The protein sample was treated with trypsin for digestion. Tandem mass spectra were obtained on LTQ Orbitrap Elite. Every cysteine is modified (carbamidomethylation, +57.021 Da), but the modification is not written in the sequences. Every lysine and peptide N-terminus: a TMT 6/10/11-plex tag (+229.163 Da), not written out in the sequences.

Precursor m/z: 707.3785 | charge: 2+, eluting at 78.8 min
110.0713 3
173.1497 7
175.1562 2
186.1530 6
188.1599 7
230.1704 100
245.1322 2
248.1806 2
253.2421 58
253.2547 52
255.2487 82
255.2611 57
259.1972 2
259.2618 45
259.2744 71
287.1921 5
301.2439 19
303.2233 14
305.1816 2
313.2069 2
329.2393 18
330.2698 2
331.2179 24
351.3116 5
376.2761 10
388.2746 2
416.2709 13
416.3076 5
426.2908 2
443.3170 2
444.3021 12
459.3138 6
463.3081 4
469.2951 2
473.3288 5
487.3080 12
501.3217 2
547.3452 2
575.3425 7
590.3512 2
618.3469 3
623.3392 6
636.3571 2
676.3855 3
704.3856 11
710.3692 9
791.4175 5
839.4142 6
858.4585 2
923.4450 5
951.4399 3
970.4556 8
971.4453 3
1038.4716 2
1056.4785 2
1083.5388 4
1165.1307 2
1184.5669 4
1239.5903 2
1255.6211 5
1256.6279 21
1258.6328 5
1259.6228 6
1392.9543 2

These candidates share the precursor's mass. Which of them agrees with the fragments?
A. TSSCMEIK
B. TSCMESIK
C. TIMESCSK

Option C: TIMESCSK.

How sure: 99%
Peak annotations: 376.2761 = y1 | 463.3081 = y2 | 623.3392 = y3 | 710.3692 = y4 | 839.4142 = y5 | 970.4556 = y6 | 1083.5388 = y7 | 331.2179 = b1 | 444.3021 = b2 | 575.3425 = b3 | 704.3856 = b4 | 791.4175 = b5 | 951.4399 = b6 | 1038.4716 = b7 | 426.2908 = b2-H2O | 303.2233 = a1 | 416.3076 = a2 | 547.3452 = a3 | 676.3855 = a4 | 230.1704 = cleaved tag